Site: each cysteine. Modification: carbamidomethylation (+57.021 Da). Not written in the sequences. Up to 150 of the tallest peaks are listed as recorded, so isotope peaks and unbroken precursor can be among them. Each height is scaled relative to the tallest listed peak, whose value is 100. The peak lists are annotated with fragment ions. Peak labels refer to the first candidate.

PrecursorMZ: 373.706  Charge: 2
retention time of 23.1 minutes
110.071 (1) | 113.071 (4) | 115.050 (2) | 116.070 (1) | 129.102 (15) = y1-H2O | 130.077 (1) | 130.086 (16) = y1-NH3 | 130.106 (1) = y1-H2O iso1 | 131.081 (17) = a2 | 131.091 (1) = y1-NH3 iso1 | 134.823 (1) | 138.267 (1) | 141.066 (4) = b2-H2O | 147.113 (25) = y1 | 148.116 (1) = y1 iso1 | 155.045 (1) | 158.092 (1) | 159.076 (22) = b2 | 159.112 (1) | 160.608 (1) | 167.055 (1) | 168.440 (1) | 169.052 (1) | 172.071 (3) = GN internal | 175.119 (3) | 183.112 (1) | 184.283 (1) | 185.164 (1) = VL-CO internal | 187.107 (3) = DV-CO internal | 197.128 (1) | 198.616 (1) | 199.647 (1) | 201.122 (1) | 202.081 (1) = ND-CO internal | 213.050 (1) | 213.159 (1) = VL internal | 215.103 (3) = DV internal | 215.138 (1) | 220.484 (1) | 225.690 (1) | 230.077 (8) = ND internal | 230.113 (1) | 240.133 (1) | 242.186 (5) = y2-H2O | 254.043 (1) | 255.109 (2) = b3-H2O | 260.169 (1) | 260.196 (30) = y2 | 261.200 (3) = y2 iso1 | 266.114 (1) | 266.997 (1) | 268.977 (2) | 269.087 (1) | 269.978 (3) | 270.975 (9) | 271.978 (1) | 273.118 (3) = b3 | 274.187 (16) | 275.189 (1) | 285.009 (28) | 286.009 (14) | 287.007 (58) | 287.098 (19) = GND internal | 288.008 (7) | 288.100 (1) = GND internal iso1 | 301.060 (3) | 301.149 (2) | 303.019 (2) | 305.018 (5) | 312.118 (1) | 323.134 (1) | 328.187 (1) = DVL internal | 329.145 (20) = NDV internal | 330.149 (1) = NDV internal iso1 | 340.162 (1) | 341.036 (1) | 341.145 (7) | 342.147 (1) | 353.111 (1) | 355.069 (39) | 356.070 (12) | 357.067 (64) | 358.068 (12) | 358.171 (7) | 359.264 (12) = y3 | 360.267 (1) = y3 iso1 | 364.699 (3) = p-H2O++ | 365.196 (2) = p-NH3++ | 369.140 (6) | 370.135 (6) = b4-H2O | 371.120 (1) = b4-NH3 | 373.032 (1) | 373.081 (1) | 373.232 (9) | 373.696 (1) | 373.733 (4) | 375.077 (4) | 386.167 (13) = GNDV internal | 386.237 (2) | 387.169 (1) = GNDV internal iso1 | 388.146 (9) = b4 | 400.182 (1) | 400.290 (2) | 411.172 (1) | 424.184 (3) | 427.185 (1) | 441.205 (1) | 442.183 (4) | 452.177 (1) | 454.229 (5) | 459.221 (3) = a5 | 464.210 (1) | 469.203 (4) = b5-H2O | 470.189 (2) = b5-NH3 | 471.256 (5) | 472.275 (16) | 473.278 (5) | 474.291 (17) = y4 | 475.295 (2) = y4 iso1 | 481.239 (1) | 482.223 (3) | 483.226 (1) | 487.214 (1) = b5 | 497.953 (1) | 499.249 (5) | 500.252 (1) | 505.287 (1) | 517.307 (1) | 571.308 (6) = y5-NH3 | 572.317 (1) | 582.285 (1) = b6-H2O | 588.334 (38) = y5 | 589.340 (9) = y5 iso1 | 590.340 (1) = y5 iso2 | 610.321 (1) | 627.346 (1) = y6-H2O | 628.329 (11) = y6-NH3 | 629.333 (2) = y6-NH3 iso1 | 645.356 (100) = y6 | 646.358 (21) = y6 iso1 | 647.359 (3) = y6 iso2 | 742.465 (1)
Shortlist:
* TGNDVLK	99%
Modified residues: none
Molecular formula: C31H55N9O12
Monoisotopic mass: 745.3970 Da
Matched intensity: 53%
From protein: 2-Hydroxyacid oxidase 2 (HAO2, Q9NYQ3)

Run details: The sample was taken from Homo sapiens. The digest was prepared with trypsin. The fragmentation method was HCD.